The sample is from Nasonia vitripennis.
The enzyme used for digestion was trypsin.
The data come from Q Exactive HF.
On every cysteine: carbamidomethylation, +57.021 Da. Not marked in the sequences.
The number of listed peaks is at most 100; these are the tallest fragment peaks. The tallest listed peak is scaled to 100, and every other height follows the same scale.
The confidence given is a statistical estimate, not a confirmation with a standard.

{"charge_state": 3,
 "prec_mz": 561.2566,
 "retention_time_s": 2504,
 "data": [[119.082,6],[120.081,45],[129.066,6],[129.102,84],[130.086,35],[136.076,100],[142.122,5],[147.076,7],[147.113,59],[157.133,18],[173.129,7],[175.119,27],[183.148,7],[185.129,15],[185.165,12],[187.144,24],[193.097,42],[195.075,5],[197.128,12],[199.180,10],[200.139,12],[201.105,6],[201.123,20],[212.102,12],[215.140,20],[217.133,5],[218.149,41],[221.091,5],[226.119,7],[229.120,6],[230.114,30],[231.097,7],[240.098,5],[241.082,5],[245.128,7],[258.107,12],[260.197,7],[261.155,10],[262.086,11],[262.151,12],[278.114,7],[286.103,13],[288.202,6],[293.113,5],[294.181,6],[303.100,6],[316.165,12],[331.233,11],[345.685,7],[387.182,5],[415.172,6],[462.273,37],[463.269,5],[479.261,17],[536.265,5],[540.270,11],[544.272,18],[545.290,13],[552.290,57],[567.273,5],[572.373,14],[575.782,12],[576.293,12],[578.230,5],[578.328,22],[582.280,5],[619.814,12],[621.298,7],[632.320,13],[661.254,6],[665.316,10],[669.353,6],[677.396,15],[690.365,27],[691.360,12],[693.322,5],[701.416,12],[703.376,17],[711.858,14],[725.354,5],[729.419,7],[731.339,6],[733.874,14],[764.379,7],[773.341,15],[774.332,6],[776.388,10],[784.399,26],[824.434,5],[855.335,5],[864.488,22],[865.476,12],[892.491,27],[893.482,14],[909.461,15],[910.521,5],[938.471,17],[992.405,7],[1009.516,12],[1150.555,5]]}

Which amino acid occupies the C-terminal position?
It is lysine (K).

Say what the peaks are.
y1 = 147.113, y2 = 218.149, y4 = 462.273, y6 = 690.365, y6++ = 345.685, y11++ = 621.298, y13++ = 731.339, b2 = 221.091, b3 = 278.114, b5 = 578.230, b8 = 855.335, b9 = 992.405, y1-H2O = 129.102, y1-NH3 = 130.086, y2-H2O = 200.139, y2-NH3 = 201.123, y5-NH3 = 576.293, a2 = 193.097, PFA internal = 316.165, GYHG internal = 415.172, imm. F = 120.081, imm. Y = 136.076

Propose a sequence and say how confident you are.
GYGYHGYGHPMPFAK (99%)
Another precursor seems to contribute: LANM[Oxidation]VVAFNK [z=2] - b2 = 185.129, y2 = 261.155, y4 = 479.261, y5 = 578.328, y6 = 677.396, y7 = 824.434, y8 = 938.471, y9 = 1009.516